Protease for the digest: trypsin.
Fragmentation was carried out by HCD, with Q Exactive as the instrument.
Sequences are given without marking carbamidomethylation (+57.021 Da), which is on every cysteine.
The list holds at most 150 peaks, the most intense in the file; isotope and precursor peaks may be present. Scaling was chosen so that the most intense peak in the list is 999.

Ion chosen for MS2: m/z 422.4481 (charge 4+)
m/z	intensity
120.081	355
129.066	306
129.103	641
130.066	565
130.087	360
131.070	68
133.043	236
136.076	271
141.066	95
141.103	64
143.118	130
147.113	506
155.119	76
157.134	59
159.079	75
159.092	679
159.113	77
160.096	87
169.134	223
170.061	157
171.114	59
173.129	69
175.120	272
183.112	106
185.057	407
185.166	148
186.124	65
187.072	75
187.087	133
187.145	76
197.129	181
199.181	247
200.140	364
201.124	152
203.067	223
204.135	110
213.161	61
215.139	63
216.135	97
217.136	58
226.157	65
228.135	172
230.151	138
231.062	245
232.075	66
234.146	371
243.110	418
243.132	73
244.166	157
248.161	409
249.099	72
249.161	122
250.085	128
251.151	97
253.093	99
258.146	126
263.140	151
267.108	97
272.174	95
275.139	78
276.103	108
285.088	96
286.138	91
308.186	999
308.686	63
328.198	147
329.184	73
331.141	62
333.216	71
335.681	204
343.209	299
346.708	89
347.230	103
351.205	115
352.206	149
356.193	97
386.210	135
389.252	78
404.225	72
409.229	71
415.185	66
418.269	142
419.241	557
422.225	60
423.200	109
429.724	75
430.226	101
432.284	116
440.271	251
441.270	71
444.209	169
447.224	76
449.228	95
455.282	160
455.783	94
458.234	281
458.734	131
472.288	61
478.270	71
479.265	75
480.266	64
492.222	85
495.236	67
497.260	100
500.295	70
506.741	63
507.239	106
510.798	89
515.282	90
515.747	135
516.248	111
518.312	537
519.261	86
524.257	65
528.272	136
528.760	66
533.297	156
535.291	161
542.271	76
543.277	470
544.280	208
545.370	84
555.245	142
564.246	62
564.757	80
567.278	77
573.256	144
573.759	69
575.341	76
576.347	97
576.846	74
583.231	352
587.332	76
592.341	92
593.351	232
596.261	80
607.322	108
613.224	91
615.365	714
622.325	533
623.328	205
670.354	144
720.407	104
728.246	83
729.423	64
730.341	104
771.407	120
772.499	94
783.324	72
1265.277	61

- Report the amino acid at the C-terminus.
  Lysine (K).

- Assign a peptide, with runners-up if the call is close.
  1. GANLWDDGSTHDAVTK | secure, 99%

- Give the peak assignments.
  y1 (147.11), y2 (248.16), y3 (347.23), y4 (418.27), y5 (533.30), y6 (670.35), y6++ (335.68), y7 (771.41), y7++ (386.21), y8++ (429.72), y9++ (458.23), y10++ (515.75), y11++ (573.26), b2 (129.07), b3 (243.11), b4 (356.19), b5 (542.27), y1-H2O (129.10), y1-NH3 (130.09), y2-H2O (230.15), y4-NH3++ (201.12), y5-H2O (515.28), y5-H2O++ (258.15), y9-H2O++ (449.23), y10-H2O++ (506.74), y10-NH3++ (507.24), y11-H2O++ (564.25), b5-H2O (524.26), a4 (328.20), int. DAV (286.14), int. HDAV (423.20), imm. W (159.09), imm. W isotope (160.10), y9++ isotope (458.73), y10++ isotope (516.25), y11++ isotope (573.76)
Probable second peptide in the scan: KAEDVVSGMISK (3+, m/z 421.89): b2 (200.14), y2 (234.15), b3 (329.18), b4 (444.21), y4 (478.27), y5 (535.29), b5 (543.28), y6 (622.33)